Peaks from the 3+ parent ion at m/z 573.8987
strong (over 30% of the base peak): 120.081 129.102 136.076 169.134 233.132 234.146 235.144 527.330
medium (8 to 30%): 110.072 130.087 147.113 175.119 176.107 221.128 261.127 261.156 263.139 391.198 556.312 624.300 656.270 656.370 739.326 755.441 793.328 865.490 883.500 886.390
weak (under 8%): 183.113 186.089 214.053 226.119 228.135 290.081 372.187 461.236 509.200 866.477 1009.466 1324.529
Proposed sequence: FTM(ox)C(cam)EIEHFC(cam)DSK (very strong)
Mods: oxidation on M3, carbamidomethylation on C4 and carbamidomethylation on C10
Error: +0.2 ppm
Matched intensity: 35%
Bonds covered: 6 of 12
Precursor neutral mass: 1718.674 Da
Cleavage: one end was not made by the enzyme
Residues the ladder does not order: F1-M3, C4-E7, C10-D11
Peaks accounted for: 147.113 y1, 234.146 y2, 509.200 y4, 656.270 y5, 793.328 y6, 1324.529 y10, 129.102 y1-H2O, 130.087 y1-NH3, 221.128 a2, 110.072 imm H, 120.081 imm F

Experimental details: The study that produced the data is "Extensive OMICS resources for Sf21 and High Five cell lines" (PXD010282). Organisms in this study: Spodoptera frugiperda and Trichoplusia ni. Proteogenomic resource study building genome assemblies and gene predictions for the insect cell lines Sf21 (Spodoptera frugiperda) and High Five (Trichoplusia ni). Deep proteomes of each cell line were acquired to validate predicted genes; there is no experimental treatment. Proteins were cut into peptides with trypsin. Fragment peaks have been charge-reduced to 1+ wherever their charge could be determined.